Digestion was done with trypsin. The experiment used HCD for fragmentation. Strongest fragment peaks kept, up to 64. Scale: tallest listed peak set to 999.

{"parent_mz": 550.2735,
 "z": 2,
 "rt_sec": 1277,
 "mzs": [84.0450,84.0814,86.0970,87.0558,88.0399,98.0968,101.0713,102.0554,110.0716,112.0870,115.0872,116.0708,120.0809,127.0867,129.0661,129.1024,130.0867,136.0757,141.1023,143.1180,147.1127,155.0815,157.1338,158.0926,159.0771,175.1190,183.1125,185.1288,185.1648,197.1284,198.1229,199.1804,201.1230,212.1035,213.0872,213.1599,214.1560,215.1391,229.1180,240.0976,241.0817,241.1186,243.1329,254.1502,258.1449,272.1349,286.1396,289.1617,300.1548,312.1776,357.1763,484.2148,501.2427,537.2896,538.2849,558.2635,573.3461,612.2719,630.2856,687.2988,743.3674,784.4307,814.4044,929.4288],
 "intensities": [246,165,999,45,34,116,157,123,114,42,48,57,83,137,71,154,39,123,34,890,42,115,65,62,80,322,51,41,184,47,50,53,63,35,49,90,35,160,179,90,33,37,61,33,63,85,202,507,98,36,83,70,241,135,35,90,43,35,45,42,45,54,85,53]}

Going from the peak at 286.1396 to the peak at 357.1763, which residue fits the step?
Gap 71.0367: alanine (A), residue mass 71.0371.

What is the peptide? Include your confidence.
1. (+57.02)-LDALEPDNR | strong

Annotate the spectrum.
86.0970 -> immonium L/I, 143.1180 -> a1, 289.1617 -> y2, 175.1190 -> y1, 84.0450 -> immonium E-H2O, 501.2427 -> y4, 286.1396 -> b2, 215.1391 -> internal LE-CO, 102.0554 -> immonium E, 300.1548 -> internal DAL, 272.1349 -> y2-NH3, 814.4044 -> y7, 357.1763 -> b3, 484.2148 -> y4-NH3, 157.1338 -> internal AL-CO, 258.1449 -> a2, 158.0926 -> y1-NH3, 243.1329 -> internal LE, 929.4288 -> y8, 213.0872 -> internal PD, 743.3674 -> y6, 87.0558 -> immonium N, 630.2856 -> y5, 112.0870 -> immonium R-NH3, 185.1288 -> internal AL, 612.2719 -> y5-H2O, 88.0399 -> immonium D

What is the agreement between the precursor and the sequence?
Error +1.7 ppm vs. calculated m/z 550.2726.

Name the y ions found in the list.
y1, y2, y4, y5, y6, y7 and y8.

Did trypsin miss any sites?
No site was missed.